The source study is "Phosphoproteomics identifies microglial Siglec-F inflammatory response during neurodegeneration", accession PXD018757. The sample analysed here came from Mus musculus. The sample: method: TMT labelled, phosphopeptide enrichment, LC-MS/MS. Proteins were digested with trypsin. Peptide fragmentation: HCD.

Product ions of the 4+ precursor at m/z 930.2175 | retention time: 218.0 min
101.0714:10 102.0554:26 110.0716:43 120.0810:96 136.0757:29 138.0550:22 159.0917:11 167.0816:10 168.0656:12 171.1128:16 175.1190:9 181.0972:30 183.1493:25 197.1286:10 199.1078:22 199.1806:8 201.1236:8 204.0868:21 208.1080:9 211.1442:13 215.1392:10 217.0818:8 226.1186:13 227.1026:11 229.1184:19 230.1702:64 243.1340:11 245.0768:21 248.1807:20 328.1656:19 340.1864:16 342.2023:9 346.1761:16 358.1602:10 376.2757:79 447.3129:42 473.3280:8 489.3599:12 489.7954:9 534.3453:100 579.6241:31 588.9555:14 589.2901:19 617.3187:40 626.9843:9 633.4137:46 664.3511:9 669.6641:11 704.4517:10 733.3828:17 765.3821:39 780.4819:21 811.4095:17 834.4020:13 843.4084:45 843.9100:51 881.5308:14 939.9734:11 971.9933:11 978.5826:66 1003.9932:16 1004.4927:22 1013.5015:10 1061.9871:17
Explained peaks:
376.2757 y(1)
447.3129 y(2)
534.3453 y(3)
633.4137 y(4)
780.4819 y(5)
881.5308 y(6)
978.5826 y(7)
489.7954 y(7)²⁺
664.3511 b(7)²⁺
765.3821 b(9)²⁺
1061.9871 b(14)²⁺
843.4084 b(11)-H3PO4²⁺
171.1128 int PT-CO
181.0972 int PT-H2O
183.1493 int PI-CO
199.1078 int PT
201.1236 int ID-CO
211.1442 int PI
215.1392 int IE-CO
217.0818 int ES
229.1184 int ID
243.1340 int IE
245.0768 int DE
328.1656 int FPT-H2O
340.1864 int PIE
342.2023 int IID
346.1761 int FPT
358.1602 int IDE
102.0554 Imm-E
120.0810 Imm-F
230.1702 tag ion
843.9100 b(11)-H3PO4²⁺ 13C
Assignment: (tmt)-M(ox)K(tmt)ESETFSDSS(ph)PIEIIDEFPTFVSAK(tmt) (fair, 75%); alternatively (tmt)-M(ox)K(tmt)ESETFSDS(ph)SPIEIIDEFPTFVSAK(tmt) (speculative, 15%); alternatively another sequence or form (speculative, 10%)
These differ only in where the modification sits.
From protein: Reticulon-4 (Rtn4, Q99P72)